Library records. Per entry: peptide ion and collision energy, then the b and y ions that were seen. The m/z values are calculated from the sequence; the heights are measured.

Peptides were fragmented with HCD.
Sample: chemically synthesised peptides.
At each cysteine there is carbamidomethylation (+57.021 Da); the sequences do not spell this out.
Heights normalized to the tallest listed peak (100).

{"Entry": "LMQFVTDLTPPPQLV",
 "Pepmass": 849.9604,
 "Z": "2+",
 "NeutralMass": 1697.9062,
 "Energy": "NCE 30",
 "peaks": {"118.086": [9, "y1"],"231.170": [11, "y2"],"245.132": [3, "b2"],"373.190": [11, "b3"],"456.282": [10, "y4"],"520.259": [6, "b4"],"553.334": [32, "y5"],"619.327": [6, "b5"],"650.387": [100, "y6"],"751.435": [6, "y7"],"835.402": [3, "b7"],"948.486": [2, "b8"],"1049.534": [5, "b9"]}}

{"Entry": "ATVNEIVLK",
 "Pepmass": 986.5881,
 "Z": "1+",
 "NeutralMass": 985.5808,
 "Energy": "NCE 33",
 "peaks": {"147.113": [15, "y1"],"173.092": [9, "b2"],"260.197": [22, "y2"],"272.160": [4, "b3"],"359.265": [34, "y3"],"386.203": [23, "b4"],"472.349": [24, "y4"],"515.246": [100, "b5"],"601.392": [7, "y5"],"628.330": [36, "b6"],"715.435": [10, "y6"],"727.398": [13, "b7"],"814.503": [3, "y7"]}}

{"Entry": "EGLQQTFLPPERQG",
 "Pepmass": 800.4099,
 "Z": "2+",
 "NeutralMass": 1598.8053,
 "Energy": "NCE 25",
 "peaks": {"187.071": [1, "b2"],"204.098": [1, "y2"],"300.155": [1, "b3"],"360.199": [3, "y3"],"428.214": [3, "b4"],"472.253": [1, "y8(2+)"],"489.242": [1, "y4"],"556.273": [3, "b5"],"586.294": [5, "y5"],"586.807": [1, "y10(2+)"],"650.836": [2, "y11(2+)"],"657.320": [3, "b6"],"683.347": [100, "y6"],"698.865": [1, "b12(2+)"],"707.378": [1, "y12(2+)"],"762.894": [1, "b13(2+)"],"796.431": [13, "y7"],"804.389": [5, "b7"],"917.473": [18, "b8"],"943.500": [9, "y8"],"1014.525": [1, "b9"],"1044.547": [9, "y9"],"1172.606": [6, "y10"],"1240.621": [1, "b11"],"1300.664": [1, "y11"],"1396.722": [1, "b12"]}}

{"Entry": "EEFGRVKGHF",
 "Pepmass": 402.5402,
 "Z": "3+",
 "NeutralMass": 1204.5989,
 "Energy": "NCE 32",
 "peaks": {"166.086": [40, "y1"],"259.092": [3, "b2"],"303.145": [11, "y2"],"360.167": [12, "y3"],"372.219": [2, "y6(2+)"],"400.730": [100, "y7(2+)"],"474.264": [62, "y8(2+)"],"488.262": [7, "y4"],"520.767": [6, "b9(2+)"],"538.785": [8, "y9(2+)"],"587.330": [3, "y5"],"800.453": [4, "y7"]}}

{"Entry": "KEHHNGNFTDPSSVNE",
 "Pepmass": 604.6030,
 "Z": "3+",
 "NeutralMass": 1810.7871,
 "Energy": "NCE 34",
 "peaks": {"148.060": [46, "y1"],"258.145": [4, "b2"],"262.103": [60, "y2"],"361.172": [2, "y3"],"395.204": [8, "b3"],"409.189": [6, "b7(2+)"],"482.723": [10, "b8(2+)"],"532.263": [9, "b4"],"533.247": [11, "b9(2+)"],"590.760": [100, "b10(2+)"],"632.289": [3, "y6"],"639.286": [11, "b11(2+)"],"646.306": [9, "b5"],"682.803": [13, "b12(2+)"],"703.327": [6, "b6"],"709.303": [8, "y13(2+)"],"726.319": [20, "b13(2+)"],"775.853": [7, "b14(2+)"],"817.370": [5, "b7"],"832.874": [2, "b15(2+)"],"964.438": [4, "b8"],"1065.486": [4, "b9"],"1180.513": [23, "b10"]}}

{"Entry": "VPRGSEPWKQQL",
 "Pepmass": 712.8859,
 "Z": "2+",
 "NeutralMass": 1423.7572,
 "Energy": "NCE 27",
 "peaks": {"132.102": [2, "y1"],"260.160": [16, "y2"],"353.230": [4, "b3"],"388.219": [21, "y3"],"497.283": [4, "b5"],"516.314": [17, "y4"],"519.280": [6, "b9(2+)"],"583.309": [64, "b10(2+)"],"626.326": [64, "b6"],"647.339": [84, "b11(2+)"],"663.352": [17, "y11(2+)"],"702.393": [3, "y5"],"723.378": [6, "b7"],"799.446": [30, "y6"],"909.458": [56, "b8"],"1037.553": [100, "b9"],"1072.542": [2, "y9"],"1165.611": [34, "b10"]}}

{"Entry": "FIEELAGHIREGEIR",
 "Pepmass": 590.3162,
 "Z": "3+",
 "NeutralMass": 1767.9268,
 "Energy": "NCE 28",
 "peaks": {"175.119": [1, "y1"],"261.160": [11, "b2"],"288.203": [5, "y2"],"380.209": [1, "y6(2+)"],"390.202": [2, "b3"],"436.751": [1, "y7(2+)"],"474.267": [1, "y4"],"505.281": [1, "y8(2+)"],"519.245": [2, "b4"],"533.791": [8, "y9(2+)"],"569.310": [14, "y10(2+)"],"603.310": [1, "y5"],"625.852": [12, "y11(2+)"],"632.329": [1, "b5"],"690.373": [21, "y12(2+)"],"703.366": [1, "b6"],"741.373": [2, "b13(2+)"],"754.894": [100, "y13(2+)"],"760.388": [1, "b7"],"811.436": [7, "y14(2+)"],"897.446": [1, "b8"],"1010.531": [1, "b9"]}}

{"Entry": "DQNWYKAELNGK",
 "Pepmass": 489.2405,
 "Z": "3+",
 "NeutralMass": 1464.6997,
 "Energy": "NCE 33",
 "peaks": {"147.113": [100, "y1"],"204.134": [16, "y2"],"216.134": [7, "y4(2+)"],"244.093": [22, "b2"],"318.177": [10, "y3"],"358.136": [3, "b3"],"380.222": [12, "y7(2+)"],"431.261": [21, "y4"],"461.753": [22, "y8(2+)"],"554.793": [13, "y9(2+)"],"560.304": [12, "y5"],"611.814": [18, "y10(2+)"],"631.341": [27, "y6"],"675.844": [3, "y11(2+)"],"759.436": [14, "y7"],"922.499": [6, "y8"]}}

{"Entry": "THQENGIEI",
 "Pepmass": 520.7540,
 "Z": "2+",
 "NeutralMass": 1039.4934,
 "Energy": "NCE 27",
 "peaks": {"132.102": [56, "y1"],"239.114": [7, "b2"],"261.145": [15, "y2"],"334.143": [9, "b6(2+)"],"367.172": [8, "b3"],"390.685": [5, "b7(2+)"],"455.207": [4, "b8(2+)"],"496.215": [7, "b4"],"610.258": [11, "b5"],"667.279": [100, "b6"],"780.363": [94, "b7"],"909.406": [73, "b8"]}}

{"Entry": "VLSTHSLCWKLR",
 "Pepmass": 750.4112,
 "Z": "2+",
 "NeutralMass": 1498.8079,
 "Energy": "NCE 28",
 "peaks": {"175.119": [46, "y1"],"550.295": [55, "y8(2+)"],"600.819": [25, "y9(2+)"],"644.335": [100, "y10(2+)"],"700.877": [26, "y11(2+)"],"762.408": [23, "y5"],"875.492": [41, "y6"],"962.524": [66, "y7"],"1099.583": [20, "y8"],"1200.631": [18, "y9"]}}

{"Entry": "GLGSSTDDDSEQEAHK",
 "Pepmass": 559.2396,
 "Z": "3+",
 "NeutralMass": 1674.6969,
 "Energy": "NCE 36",
 "peaks": {"147.113": [28, "y1"],"171.113": [100, "b2"],"228.134": [17, "b3"],"284.172": [82, "y2"],"315.166": [3, "b4"],"355.209": [51, "y3"],"414.696": [6, "y7(2+)"],"484.251": [38, "y4"],"529.723": [16, "y9(2+)"],"587.236": [29, "y10(2+)"],"612.310": [42, "y5"],"637.760": [31, "y11(2+)"],"681.276": [24, "y12(2+)"],"724.792": [6, "y13(2+)"],"741.353": [36, "y6"],"753.303": [18, "y14(2+)"],"828.385": [86, "y7"],"943.412": [58, "y8"],"1058.438": [75, "y9"],"1173.465": [74, "y10"],"1274.513": [26, "y11"]}}

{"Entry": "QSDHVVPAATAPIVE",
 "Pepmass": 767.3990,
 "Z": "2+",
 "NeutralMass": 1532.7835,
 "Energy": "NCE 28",
 "peaks": {"148.060": [9, "y1"],"247.129": [44, "y2"],"360.213": [1, "y3"],"382.190": [1, "b7(2+)"],"417.709": [2, "b8(2+)"],"453.227": [6, "b9(2+)"],"457.266": [100, "y4"],"468.184": [3, "b4"],"503.751": [25, "b10(2+)"],"528.303": [9, "y5"],"539.270": [28, "b11(2+)"],"567.252": [16, "b5"],"587.796": [33, "b12(2+)"],"629.350": [1, "y6"],"644.338": [9, "b13(2+)"],"666.321": [56, "b6"],"693.872": [5, "b14(2+)"],"763.373": [2, "b7"],"834.410": [6, "b8"],"868.477": [9, "y9"],"905.448": [13, "b9"],"967.546": [1, "y10"],"1006.495": [10, "b10"],"1077.532": [72, "b11"],"1174.585": [1, "b12"],"1287.669": [11, "b13"]}}

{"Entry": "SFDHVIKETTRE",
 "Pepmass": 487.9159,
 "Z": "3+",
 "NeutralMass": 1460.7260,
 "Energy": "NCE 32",
 "peaks": {"148.060": [8, "y1"],"235.108": [15, "b2"],"253.632": [1, "y4(2+)"],"293.635": [1, "b5(2+)"],"304.162": [5, "y2"],"350.135": [3, "b3"],"382.201": [18, "y6(2+)"],"405.209": [17, "y3"],"414.224": [2, "b7(2+)"],"438.743": [6, "y7(2+)"],"478.745": [9, "b8(2+)"],"487.194": [30, "b4"],"506.257": [72, "y4"],"529.269": [1, "b9(2+)"],"556.807": [44, "y9(2+)"],"586.262": [49, "b5"],"614.320": [92, "y10(2+)"],"635.299": [100, "y5"],"687.854": [24, "y11(2+)"],"699.346": [26, "b6"],"763.394": [50, "y6"],"827.441": [1, "b7"],"876.479": [52, "y7"],"975.547": [22, "y8"]}}

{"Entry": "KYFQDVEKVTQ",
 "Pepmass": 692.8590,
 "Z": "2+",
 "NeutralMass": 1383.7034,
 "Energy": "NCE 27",
 "peaks": {"147.076": [43, "y1"],"248.124": [100, "y2"],"292.166": [20, "b2"],"347.193": [8, "y3"],"439.234": [10, "b3"],"473.746": [1, "y8(2+)"],"475.287": [15, "y4"],"519.766": [1, "b8(2+)"],"547.280": [2, "y9(2+)"],"567.293": [6, "b4"],"569.301": [25, "b9(2+)"],"604.330": [13, "y5"],"619.824": [48, "b10(2+)"],"682.320": [15, "b5"],"703.398": [13, "y6"],"781.388": [12, "b6"],"818.425": [15, "y7"],"910.430": [22, "b7"],"946.484": [9, "y8"],"1038.526": [18, "b8"],"1093.552": [28, "y9"],"1137.594": [39, "b9"],"1238.642": [13, "b10"],"1256.616": [14, "y10"]}}